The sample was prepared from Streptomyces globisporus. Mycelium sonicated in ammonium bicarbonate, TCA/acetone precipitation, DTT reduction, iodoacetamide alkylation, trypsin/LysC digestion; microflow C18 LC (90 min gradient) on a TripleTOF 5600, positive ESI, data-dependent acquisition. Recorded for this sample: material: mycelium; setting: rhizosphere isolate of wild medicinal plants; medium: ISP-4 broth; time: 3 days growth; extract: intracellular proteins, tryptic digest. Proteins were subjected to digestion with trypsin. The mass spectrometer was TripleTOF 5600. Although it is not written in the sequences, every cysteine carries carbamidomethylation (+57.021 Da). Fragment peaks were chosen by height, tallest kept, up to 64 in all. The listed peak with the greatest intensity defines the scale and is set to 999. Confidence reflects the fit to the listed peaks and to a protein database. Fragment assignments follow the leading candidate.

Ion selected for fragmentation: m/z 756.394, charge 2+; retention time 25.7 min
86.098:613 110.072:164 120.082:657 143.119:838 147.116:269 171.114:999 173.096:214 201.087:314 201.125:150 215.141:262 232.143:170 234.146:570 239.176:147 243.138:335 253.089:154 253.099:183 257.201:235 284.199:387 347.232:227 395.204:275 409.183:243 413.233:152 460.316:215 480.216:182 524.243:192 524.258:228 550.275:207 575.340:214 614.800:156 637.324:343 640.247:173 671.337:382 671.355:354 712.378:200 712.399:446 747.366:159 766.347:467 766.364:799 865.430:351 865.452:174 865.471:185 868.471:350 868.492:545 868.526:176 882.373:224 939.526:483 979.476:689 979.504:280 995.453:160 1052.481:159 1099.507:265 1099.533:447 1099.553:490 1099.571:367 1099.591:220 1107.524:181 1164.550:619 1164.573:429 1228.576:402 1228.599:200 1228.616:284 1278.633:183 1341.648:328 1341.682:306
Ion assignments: 171.114 b2, 143.119 a2, 86.098 immonium L/I, 234.146 y2, 868.492 y8, 1099.553 y10, 939.526 y9, 712.399 y6, 284.199 b3, 671.337 y12^2, 1341.682 y12, 409.183 internal GVHD, 347.232 y3, 460.316 y4, 575.340 y5, 550.275 y10^2, 1228.599 y11, 712.378 y13-NH3^2, 1278.633 b12, 110.072 immonium H, 1052.481 b10, 614.800 y11^2, 413.233 b4
Match: AVLECAGVHDILSK (prob. 99%)
Molecular formula: C65H110N18O21S | Monoisotopic mass: 1510.7814 Da | Matched intensity: 40% | Bond coverage: 10 of 13 | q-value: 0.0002 | Taxon: Streptomyces globisporus | Precursor neutral mass: 1510.773 Da | Order not shown by the fragments: A1-V2, G7-V8, S13-K14